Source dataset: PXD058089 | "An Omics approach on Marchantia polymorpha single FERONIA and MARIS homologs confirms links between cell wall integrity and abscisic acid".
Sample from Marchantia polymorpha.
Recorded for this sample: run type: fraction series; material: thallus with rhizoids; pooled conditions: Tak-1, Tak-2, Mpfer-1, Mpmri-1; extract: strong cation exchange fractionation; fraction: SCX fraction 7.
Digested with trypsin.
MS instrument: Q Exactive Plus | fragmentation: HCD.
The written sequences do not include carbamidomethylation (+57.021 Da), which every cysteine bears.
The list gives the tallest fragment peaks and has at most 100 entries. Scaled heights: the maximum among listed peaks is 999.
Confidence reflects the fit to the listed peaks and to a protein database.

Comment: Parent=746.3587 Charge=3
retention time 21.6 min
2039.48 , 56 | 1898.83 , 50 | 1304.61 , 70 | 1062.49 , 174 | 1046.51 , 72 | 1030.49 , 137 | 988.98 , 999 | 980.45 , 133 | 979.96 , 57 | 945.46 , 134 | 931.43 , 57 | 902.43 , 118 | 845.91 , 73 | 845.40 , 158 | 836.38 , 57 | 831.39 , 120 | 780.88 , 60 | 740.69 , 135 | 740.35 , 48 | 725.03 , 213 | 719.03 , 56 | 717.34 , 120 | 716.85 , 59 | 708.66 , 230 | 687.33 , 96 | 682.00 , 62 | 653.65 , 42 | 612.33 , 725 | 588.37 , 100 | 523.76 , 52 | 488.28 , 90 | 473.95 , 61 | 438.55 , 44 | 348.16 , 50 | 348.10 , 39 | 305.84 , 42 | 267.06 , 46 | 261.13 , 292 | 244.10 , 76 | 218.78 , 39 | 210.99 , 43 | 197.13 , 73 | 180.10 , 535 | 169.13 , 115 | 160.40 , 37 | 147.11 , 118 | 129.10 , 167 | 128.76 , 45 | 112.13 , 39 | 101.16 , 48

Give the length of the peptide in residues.
It contains 19 residues.

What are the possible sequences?
IM(+15.99)SSIEQKEESKNNDQNVK (0.99)

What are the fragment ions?
147.11: y1
488.28: y4
717.34: y6
831.39: y7
1046.51: y9
523.76: y9^2
1304.61: y11
716.85: y12^2
780.88: y13^2
845.40: y14^2
945.46: y16^2
988.98: y17^2
1062.49: y18^2
708.66: y18^3
261.13: b2
348.16: b3
129.10: y1-18
836.38: y14-18^2
979.96: y17-18^2
980.45: y17-17^2
1030.49: y18-64^2
197.13: b2-64
725.03: parent-64^3
740.35: parent-18^3
740.69: parent-17^3